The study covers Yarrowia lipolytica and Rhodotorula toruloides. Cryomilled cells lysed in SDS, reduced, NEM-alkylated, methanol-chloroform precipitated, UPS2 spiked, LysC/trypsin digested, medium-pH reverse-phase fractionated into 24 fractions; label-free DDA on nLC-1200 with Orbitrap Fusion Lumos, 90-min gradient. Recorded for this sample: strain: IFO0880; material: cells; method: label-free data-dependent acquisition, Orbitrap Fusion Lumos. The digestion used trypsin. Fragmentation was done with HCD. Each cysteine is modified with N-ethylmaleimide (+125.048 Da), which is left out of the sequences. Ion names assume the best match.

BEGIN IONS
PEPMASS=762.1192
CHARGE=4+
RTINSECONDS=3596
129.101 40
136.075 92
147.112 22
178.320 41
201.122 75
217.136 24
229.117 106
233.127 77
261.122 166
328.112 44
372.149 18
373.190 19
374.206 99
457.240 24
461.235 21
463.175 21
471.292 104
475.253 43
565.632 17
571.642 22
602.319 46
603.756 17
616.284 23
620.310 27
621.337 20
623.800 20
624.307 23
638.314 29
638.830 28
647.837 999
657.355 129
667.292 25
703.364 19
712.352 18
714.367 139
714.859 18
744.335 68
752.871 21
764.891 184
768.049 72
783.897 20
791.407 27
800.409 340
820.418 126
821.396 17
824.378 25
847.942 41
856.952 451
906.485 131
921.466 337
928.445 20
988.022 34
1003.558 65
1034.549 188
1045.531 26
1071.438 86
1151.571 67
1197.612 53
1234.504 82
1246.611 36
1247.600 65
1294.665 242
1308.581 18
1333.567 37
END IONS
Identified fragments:
m/z 147.11: y1
m/z 1003.56: y8
m/z 621.34: y10²⁺
m/z 714.37: y12²⁺
m/z 764.89: y13²⁺
m/z 800.41: y14²⁺
m/z 856.95: y15²⁺
m/z 571.64: y15³⁺
m/z 906.49: y16²⁺
m/z 988.02: y17²⁺
m/z 1045.53: y18²⁺
m/z 1151.57: y20²⁺
m/z 768.05: y20³⁺
m/z 373.19: b3
m/z 744.34: b6
m/z 1071.44: b9
m/z 1234.50: b10
m/z 1333.57: b11
m/z 129.10: y1-H2O
m/z 791.41: y14-H2O²⁺
m/z 847.94: y15-H2O²⁺
m/z 217.14: a2
m/z 328.11: internal-PDD
m/z 372.15: internal-QQD
m/z 136.08: imm(Y)
Shortlist:
- MLQQDQPDDYVLATGETHPVREFVEK 99%
Modified residues: none | Chemical formula: C133H205N35O45S | Calculated mass: 3044.4550 Da | Explained intensity: 39% | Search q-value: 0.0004 | Neutral mass: 3044.448 Da | Order taken from the database: M1-Q3, Q4-Q6, P7-D8, G15-E16, T17-H18, P19-E25